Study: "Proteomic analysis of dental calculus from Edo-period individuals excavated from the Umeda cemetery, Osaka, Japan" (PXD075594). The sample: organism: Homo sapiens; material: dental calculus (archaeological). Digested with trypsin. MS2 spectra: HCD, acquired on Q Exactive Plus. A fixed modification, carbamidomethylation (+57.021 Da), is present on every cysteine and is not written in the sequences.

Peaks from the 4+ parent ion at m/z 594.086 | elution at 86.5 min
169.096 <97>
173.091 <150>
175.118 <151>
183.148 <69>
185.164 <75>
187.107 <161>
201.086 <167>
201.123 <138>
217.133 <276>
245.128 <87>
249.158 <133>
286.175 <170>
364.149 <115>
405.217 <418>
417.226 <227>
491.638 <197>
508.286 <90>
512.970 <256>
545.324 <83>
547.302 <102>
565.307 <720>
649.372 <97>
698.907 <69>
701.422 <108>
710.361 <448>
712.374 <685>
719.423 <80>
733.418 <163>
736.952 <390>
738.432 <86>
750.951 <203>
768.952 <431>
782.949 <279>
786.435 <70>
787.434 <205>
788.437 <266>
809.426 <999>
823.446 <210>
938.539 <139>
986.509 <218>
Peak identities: 175.118 is y1, 508.286 is y4, 565.307 is y5, 712.374 is y6, 809.426 is y7, 405.217 is y7++, 417.226 is b3, 649.372 is b11++, 733.418 is b13++, 782.949 is b14++, 169.096 is int. PA, 201.123 is int. TV, 217.133 is int. PF-CO, 245.128 is int. PF
Ranking: {"RLM(ox)PLTVDRAKPAVPFGGIYR": "high"}
Formula: C108H177N31O27S
Calculated mass: 2372.3151 Da
Explained intensity: 49%
Bonds covered: 8 of 20
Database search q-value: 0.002
Neutral mass: 2372.315 Da